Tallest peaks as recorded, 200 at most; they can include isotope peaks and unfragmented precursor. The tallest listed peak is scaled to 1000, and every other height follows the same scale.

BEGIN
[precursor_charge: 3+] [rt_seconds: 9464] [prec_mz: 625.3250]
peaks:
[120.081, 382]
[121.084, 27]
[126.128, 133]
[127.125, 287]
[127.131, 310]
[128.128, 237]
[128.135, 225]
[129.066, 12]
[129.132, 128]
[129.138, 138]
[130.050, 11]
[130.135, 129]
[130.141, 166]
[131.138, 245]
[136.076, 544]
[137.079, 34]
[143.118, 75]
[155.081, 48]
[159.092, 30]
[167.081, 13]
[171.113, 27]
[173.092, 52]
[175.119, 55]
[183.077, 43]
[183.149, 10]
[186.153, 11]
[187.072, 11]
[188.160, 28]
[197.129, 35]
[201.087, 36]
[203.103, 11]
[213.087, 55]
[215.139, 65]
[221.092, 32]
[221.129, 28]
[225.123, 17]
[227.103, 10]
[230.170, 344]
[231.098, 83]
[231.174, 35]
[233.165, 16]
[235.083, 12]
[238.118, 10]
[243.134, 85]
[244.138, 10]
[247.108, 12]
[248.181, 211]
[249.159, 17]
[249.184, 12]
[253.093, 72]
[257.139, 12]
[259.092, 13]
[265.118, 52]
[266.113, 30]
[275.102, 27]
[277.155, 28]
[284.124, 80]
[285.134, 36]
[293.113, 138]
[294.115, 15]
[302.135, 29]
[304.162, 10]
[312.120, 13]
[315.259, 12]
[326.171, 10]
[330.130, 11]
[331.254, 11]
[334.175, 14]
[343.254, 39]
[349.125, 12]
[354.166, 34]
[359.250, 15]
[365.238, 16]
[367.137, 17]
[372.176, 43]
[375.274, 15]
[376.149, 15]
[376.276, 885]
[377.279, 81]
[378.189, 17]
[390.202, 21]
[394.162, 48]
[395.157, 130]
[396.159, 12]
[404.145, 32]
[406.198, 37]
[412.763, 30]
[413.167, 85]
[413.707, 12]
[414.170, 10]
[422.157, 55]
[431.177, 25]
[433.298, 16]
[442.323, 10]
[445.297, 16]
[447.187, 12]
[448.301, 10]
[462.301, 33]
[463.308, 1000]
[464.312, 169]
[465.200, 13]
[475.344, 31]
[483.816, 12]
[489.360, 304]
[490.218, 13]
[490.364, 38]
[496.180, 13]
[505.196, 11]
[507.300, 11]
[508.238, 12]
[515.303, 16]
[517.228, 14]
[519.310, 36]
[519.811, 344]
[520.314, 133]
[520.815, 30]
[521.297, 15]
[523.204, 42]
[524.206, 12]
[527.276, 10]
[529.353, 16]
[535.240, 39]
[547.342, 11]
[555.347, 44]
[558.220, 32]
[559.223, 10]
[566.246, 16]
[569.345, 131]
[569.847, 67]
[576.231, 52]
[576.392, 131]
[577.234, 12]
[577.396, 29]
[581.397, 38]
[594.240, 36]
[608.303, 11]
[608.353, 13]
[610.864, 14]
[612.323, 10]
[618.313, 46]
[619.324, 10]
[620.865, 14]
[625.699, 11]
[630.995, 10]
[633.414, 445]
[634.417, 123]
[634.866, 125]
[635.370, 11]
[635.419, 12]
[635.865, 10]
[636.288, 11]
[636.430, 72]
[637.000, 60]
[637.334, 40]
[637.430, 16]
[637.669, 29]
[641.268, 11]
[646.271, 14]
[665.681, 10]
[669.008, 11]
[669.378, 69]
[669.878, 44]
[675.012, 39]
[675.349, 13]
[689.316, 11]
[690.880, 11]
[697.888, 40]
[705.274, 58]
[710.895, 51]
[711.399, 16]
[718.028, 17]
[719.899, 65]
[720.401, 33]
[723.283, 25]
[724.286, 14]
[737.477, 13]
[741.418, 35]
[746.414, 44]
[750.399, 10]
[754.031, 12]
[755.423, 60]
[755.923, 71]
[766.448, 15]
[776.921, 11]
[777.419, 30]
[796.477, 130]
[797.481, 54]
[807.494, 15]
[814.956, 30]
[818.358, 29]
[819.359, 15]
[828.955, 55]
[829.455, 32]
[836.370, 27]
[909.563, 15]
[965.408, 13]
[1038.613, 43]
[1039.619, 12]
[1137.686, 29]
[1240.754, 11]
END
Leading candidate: EATEYEIELYGISK[TMT6plex]
Posterior probability: 99%
Modifications: a TMT 6/10/11-plex tag on K14
Theoretical neutral mass: 1872.9560 Da
From protein: Tenascin (TNC, P24821)
Stretches of unproven order: E1-A2
Peak assignments: 126.128 [tag reporter], 127.125 [tag reporter], 127.131 [tag reporter], 128.128 [tag reporter], 128.135 [tag reporter], 129.132 [tag reporter], 129.138 [tag reporter], 130.135 [tag reporter], 130.141 [tag reporter], 131.138 [tag reporter], 136.076 [imm. Y], 137.079 [imm. Y isotope], 143.118 [internal-GI-CO], 171.113 [internal-GI], 173.092 [a2], 183.077 [b2-H2O], 201.087 [b2], 203.103 [internal-TE-CO], 213.087 [internal-TE-H2O], 215.139 [internal-EI-CO], 221.092 [internal-YG], 225.123 [internal-EI-H2O], 230.170 [tag ion], 231.098 [internal-TE], 231.174 [tag ion isotope], 243.134 [internal-EI], 244.138 [internal-EI isotope], 249.159 [internal-LY-CO], 265.118 [internal-EY-CO], 275.102 [internal-EY-H2O], 277.155 [internal-LY], 284.124 [b3-H2O], 293.113 [internal-EY], 294.115 [internal-EY isotope], 302.135 [b3], 334.175 [internal-LYG], 354.166 [internal-EIE-H2O], 359.250 [y1-NH3], 372.176 [internal-EIE], 376.149 [internal-TEY-H2O], 376.276 [y1], 377.279 [y1 isotope], 394.162 [internal-TEY], 404.145 [internal-EYE-H2O], 406.198 [internal-YEI], 413.167 [b4-H2O], 414.170 [b4-H2O isotope], 422.157 [internal-EYE], 431.177 [b4], 445.297 [y2-H2O], 463.308 [y2], 464.312 [y2 isotope], 465.200 [internal-ATEY], 519.811 [y7++], 520.314 [y7++ isotope], 520.815 [y7++ 2nd isotope], 523.204 [internal-TEYE], 524.206 [internal-TEYE isotope], 535.240 [internal-EYEI], 566.246 [a5], 576.231 [b5-H2O], 576.392 [y3], 577.234 [b5-H2O isotope], 577.396 [y3 isotope], 594.240 [b5], 633.414 [y4], 634.417 [y4 isotope], 635.419 [y4 2nd isotope], 705.274 [b6-H2O], 723.283 [b6], 724.286 [b6 isotope], 796.477 [y5], 797.481 [y5 isotope], 818.358 [b7-H2O], 819.359 [b7-H2O isotope], 836.370 [b7], 909.563 [y6], 965.408 [b8], 1038.613 [y7], 1039.619 [y7 isotope]

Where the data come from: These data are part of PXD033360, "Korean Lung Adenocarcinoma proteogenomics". The sample was obtained from Homo sapiens. The proteins underwent trypsin digestion. Measured on Q Exactive (HCD).